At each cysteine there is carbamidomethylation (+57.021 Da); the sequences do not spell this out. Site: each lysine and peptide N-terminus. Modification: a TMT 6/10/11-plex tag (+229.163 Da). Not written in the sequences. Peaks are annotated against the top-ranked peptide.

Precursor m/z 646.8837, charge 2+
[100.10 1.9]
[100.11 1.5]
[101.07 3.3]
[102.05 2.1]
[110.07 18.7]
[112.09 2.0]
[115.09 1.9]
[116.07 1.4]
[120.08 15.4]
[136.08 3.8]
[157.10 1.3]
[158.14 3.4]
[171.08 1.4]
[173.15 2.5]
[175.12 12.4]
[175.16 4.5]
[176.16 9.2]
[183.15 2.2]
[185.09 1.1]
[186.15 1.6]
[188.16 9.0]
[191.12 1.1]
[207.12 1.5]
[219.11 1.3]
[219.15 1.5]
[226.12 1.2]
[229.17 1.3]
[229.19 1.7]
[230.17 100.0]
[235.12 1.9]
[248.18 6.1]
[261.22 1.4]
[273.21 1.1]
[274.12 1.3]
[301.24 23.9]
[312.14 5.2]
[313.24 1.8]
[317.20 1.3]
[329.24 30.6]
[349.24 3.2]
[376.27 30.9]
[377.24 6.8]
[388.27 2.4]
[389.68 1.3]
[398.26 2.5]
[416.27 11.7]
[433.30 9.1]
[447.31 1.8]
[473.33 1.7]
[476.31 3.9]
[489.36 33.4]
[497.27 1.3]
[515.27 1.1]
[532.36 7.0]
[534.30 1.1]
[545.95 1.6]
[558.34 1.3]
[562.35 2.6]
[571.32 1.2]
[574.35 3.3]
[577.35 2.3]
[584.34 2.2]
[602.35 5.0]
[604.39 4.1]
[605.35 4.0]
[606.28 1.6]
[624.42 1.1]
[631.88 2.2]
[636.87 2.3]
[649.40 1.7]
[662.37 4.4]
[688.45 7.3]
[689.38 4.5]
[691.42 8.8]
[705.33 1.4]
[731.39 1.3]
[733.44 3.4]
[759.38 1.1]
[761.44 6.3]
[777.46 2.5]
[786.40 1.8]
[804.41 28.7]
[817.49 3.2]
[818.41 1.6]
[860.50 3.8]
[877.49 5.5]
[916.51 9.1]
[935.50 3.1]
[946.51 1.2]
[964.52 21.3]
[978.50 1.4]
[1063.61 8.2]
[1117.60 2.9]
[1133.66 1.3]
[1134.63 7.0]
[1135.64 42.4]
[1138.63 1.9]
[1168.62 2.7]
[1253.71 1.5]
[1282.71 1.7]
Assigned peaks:
- y1 +K, 376.27
- y2 +I, 489.36
- y3 +D, 604.39
- y4 +S, 691.42
- y5 +W, 877.49
- y6 +S, 964.52
- b1 +V, 329.24
- b2 +S, 416.27
- b3 +W, 602.35
- b4 +S, 689.38
- b5 +D, 804.41
- y6-H2O, 946.51
- b2-H2O, 398.26
- b3-H2O, 584.34
- b5-H2O, 786.40
- a1, 301.24
- a2, 388.27
- a3, 574.35
- cleaved tag, 230.17
Proposed peptide: VSWSDIK (99%)
Modified residues: only the fixed ones | Intensity explained: 51% | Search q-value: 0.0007 | Organism: Nematostella vectensis | Stretches of unproven order: none

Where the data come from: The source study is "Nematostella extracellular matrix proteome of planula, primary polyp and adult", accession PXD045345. The sample was taken from Nematostella vectensis. Sample details: material: decellularized mesoglea (extracellular matrix). Digestion was done with trypsin. Mass spectrometer: Q Exactive.